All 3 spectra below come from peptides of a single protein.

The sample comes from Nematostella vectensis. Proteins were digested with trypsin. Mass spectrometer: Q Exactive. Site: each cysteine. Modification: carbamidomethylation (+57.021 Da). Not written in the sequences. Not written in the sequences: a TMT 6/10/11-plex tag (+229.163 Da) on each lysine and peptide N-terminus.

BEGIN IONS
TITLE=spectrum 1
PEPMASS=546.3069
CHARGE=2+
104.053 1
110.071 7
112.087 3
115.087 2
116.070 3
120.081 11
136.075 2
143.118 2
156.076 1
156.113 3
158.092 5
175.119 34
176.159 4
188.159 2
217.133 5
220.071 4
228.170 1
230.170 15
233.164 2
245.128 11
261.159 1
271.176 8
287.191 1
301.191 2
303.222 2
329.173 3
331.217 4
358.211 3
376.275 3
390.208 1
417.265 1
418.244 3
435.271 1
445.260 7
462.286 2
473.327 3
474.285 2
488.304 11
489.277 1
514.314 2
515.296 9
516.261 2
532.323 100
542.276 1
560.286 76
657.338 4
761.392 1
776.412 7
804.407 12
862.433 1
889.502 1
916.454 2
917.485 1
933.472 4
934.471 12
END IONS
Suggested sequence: TNDPFIR, high
Annotated peaks: 112.087 immonium R-NH3, 120.081 immonium F, 158.092 y1-NH3, 175.119 y1, 217.133 internal PF-CO, 230.170 whole tag, 233.164 internal FI-CO, 245.128 internal PF, 261.159 internal FI, 271.176 y2-NH3, 303.222 a1, 331.217 b1, 358.211 internal PFI, 417.265 a2, 418.244 y3-NH3, 435.271 y3, 445.260 b2, 514.314 y4-H2O, 515.296 y4-NH3, 532.323 y4, 542.276 b3-H2O, 560.286 b3, 657.338 b4, 761.392 y6, 776.412 a5, 804.407 b5, 889.502 a6, 917.485 b6

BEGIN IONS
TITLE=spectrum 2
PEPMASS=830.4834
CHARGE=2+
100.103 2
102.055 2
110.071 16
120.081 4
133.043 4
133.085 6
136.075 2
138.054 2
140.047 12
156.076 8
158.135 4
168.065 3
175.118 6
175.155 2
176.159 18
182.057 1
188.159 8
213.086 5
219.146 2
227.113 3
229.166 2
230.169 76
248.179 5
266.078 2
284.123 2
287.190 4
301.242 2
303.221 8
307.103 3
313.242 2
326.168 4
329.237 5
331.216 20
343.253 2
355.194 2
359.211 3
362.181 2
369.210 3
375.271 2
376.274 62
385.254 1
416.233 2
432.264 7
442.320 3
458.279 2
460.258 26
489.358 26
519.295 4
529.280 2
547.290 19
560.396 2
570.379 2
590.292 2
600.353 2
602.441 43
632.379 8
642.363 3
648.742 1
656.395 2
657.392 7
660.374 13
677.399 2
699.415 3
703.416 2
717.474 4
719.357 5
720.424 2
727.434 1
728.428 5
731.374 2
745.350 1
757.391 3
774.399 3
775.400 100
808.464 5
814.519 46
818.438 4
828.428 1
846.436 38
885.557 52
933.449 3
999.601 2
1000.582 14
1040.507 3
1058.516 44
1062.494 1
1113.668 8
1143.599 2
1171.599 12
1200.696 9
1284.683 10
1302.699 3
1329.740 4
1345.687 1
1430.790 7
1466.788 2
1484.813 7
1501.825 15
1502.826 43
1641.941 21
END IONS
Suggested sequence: TESLDAPDILK, high
Annotated peaks: 102.055 immonium E, 213.086 internal PD, 230.169 whole tag, 284.123 internal DAP, 303.221 a1, 326.168 internal PDI, 331.216 b1, 376.274 y1, 432.264 a2, 460.258 b2, 489.358 y2, 519.295 a3, 529.280 b3-H2O, 547.290 b3, 602.441 y3, 632.379 a4, 642.363 b4-H2O, 660.374 b4, 717.474 y4, 757.391 b5-H2O, 775.400 b5, 814.519 y5, 818.438 a6, 828.428 b6-H2O, 846.436 b6, 885.557 y6, 1000.582 y7, 1040.507 b8-H2O, 1058.516 b8, 1113.668 y8, 1143.599 a9, 1171.599 b9, 1200.696 y9, 1284.683 b10, 1329.740 y10

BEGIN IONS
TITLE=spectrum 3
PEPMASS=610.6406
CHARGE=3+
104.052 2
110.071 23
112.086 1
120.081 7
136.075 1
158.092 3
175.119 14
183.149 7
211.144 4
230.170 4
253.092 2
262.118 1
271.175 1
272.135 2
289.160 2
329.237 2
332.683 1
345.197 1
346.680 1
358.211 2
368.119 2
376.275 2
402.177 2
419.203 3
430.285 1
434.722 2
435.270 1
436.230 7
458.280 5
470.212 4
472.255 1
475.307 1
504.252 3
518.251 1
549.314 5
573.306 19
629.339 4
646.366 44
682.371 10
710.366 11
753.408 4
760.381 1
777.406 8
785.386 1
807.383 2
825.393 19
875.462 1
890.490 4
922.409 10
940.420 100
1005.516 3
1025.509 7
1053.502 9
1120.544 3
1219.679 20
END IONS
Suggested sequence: VEDHDDLMPIFNR, high
Annotated peaks: 104.052 immonium M, 110.071 immonium H, 112.086 immonium R-NH3, 120.081 immonium F, 158.092 y1-NH3, 175.119 y1, 183.149 internal PI-CO, 211.144 internal PI, 230.170 whole tag, 253.092 internal DH, 262.118 internal FN, 272.135 y2-NH3, 289.160 y2, 329.237 b1, 346.680 b4-H2O^2+, 358.211 internal PIF, 368.119 internal DHD, 419.203 y3-NH3, 430.285 a2, 436.230 y3, 458.280 b2, 472.255 internal PIFN, 518.251 b7-H2O^2+, 549.314 y4, 573.306 b3, 629.339 y5-NH3, 646.366 y5, 682.371 a4, 710.366 b4, 760.381 y6-NH3, 777.406 y6, 807.383 b5-H2O, 825.393 b5, 890.490 y7, 922.409 b6-H2O, 940.420 b6, 1005.516 y8, 1025.509 a7, 1053.502 b7, 1120.544 y9

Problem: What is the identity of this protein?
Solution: Cilia- and flagella-associated protein 61 N-terminal domain-containing protein (NEMVEDRAFT_v1g245069, A7SG85).

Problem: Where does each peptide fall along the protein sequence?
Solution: TESLDAPDILK (15-25), VEDHDDLMPIFNR (186-198), TNDPFIR (883-889).

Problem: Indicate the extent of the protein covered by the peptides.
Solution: A total of 31 of 1157 residues (3%).